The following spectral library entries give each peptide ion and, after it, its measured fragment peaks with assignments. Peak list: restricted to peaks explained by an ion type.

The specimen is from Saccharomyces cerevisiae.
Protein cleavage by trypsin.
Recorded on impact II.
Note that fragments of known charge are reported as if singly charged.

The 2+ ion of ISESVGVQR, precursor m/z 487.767
459.27|39% y4
558.33|30% y5
645.37|100% y6
774.41|53% y7
861.45|100% y8
P(correct): 0.99